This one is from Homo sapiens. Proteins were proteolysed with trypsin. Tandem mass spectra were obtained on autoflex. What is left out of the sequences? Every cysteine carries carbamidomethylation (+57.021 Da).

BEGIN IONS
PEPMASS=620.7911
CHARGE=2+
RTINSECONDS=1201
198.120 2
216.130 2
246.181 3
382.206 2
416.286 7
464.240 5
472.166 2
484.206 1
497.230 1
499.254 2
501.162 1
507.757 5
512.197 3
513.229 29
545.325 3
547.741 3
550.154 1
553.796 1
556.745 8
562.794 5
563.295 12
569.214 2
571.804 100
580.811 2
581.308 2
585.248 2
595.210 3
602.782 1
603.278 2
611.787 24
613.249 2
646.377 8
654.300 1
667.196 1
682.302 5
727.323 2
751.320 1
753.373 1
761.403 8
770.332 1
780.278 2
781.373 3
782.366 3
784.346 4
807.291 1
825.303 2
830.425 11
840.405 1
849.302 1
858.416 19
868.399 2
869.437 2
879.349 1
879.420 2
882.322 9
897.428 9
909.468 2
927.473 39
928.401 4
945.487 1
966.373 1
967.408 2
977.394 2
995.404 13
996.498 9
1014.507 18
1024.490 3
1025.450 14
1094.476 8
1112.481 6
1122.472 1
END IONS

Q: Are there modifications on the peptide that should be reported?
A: Yes, phosphorylation on S4.

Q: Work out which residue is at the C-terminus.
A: Lysine, symbol K.

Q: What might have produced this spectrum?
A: KSPS(ph)DTEGLVK, probability 0.99

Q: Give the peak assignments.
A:
- 198.12: b2-H2O+
- 216.13: b2+
- 246.18: y2+
- 382.21: b4-H3PO4+
- 416.29: y4+
- 464.24: y9-H3PO4++
- 497.23: b5-H3PO4+
- 507.76: y10-H3PO4++
- 513.23: y9++
- 545.33: y5+
- 547.74: b10++
- 556.75: y10++
- 571.80: precursor-H3PO4++
- 595.21: b5+
- 611.79: precursor-H2O++
- 646.38: y6+
- 667.20: int PS(ph)DTEG
- 727.32: b7-H3PO4+
- 761.40: y7+
- 784.35: b8-H3PO4+
- 807.29: b7-H2O+
- 825.30: b7+
- 830.43: y8-H3PO4+
- 882.32: b8+
- 897.43: b9-H3PO4+
- 927.47: y9-H3PO4+
- 928.40: y8+
- 967.41: a9+
- 977.39: b9-H2O+
- 995.40: b9+
- 996.50: b10-H3PO4+
- 1014.51: y10-H3PO4+
- 1025.45: y9+
- 1094.48: b10+
- 1112.48: y10+

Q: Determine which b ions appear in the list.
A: b2, b5, b7, b8, b9 and b10.

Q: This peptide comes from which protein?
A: Myelin protein zero-like protein 1 (MPZL1, O95297), residues 218 to 228.

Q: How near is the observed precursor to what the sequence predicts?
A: Against the calculated m/z of 620.7947, the error is -5.8 ppm.